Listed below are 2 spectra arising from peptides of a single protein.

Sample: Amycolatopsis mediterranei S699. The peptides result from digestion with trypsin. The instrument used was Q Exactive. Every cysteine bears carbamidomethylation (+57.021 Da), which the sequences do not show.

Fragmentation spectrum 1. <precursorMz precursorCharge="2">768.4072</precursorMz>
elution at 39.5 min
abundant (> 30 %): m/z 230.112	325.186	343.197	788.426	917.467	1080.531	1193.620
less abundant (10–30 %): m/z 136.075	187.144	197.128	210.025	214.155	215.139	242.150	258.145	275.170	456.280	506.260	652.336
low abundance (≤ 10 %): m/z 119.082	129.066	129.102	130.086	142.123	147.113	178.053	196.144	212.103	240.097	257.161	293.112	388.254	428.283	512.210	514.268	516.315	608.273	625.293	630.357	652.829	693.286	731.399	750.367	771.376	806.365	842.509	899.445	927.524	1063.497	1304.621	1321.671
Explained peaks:
* 147.113 = y(1)
* 275.170 = y(2)
* 388.254 = y(3)
* 516.315 = y(4)
* 630.357 = y(5)
* 731.399 = y(6)
* 788.426 = y(7)
* 917.467 = y(8)
* 1080.531 = y(9)
* 1193.620 = y(10)
* 1321.671 = y(11)
* 215.139 = b(2)
* 343.197 = b(3)
* 456.280 = b(4)
* 129.102 = y(1)-H2O
* 130.086 = y(1)-NH3
* 257.161 = y(2)-H2O
* 258.145 = y(2)-NH3
* 1063.497 = y(9)-NH3
* 652.336 = y(11)-H2O²⁺
* 652.829 = y(11)-NH3²⁺
* 197.128 = b(2)-H2O
* 325.186 = b(3)-H2O
* 187.144 = a(2)
* 428.283 = a(4)
* 212.103 = TQ-H2O internal
* 214.155 = QI-CO internal
* 230.112 = TQ internal
* 242.150 = QI internal
* 293.112 = YE internal
* 506.260 = TQIY internal
* 136.075 = imm. Y
Rank 1: ITQIYEGTNQIQK
Confidence in the match: confident, 99%
Runners-up: none

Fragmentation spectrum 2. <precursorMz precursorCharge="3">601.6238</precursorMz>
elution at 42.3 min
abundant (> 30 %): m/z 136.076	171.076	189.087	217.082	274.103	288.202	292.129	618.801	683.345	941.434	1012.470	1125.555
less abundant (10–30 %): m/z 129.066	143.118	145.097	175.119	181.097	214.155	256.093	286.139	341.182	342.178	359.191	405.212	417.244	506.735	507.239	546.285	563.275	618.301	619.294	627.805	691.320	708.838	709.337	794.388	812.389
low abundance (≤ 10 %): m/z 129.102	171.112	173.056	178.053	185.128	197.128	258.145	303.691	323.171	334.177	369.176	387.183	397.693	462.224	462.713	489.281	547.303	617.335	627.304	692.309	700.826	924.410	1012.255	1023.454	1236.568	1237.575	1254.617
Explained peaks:
* 175.119 = y(1)
* 288.202 = y(2)
* 417.244 = y(3)
* 546.285 = y(4)
* 683.345 = y(5)
* 342.178 = y(5)²⁺
* 812.389 = y(6)
* 941.434 = y(7)
* 1012.470 = y(8)
* 506.735 = y(8)²⁺
* 1125.555 = y(9)
* 563.275 = y(9)²⁺
* 627.304 = y(10)²⁺
* 708.838 = y(11)²⁺
* 217.082 = b(2)
* 274.103 = b(3)
* 387.183 = b(4)
* 794.388 = y(6)-H2O
* 397.693 = y(6)-H2O²⁺
* 924.410 = y(7)-NH3
* 462.713 = y(7)-NH3²⁺
* 1236.568 = y(10)-NH3
* 618.301 = y(10)-H2O²⁺
* 618.801 = y(10)-NH3²⁺
* 256.093 = b(3)-H2O
* 369.176 = b(4)-H2O
* 189.087 = a(2)
* 359.191 = a(4)
* 143.118 = GL-CO internal
* 171.112 = GL internal
* 173.056 = DG internal
* 185.128 = LA internal
* 286.139 = DGL internal
* 292.129 = YQ internal
* 334.177 = GLY internal
* 405.212 = LYQ internal
* 136.076 = imm. Y
* 507.239 = y(8)²⁺+i
* 709.337 = y(11)²⁺+i
* 1237.575 = y(10)-NH3+i
Rank 1: TDGLYQLAEEHEELR
Confidence in the match: confident, 99%
Runners-up: none

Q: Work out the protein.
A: Acyl-CoA dehydrogenase (RAM_05075, A0A9R0NRW4).

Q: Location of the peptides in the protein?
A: TDGLYQLAEEHEELR (2-16), ITQIYEGTNQIQK (363-375).

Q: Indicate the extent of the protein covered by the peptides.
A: 28 of 385 residues; coverage 7%.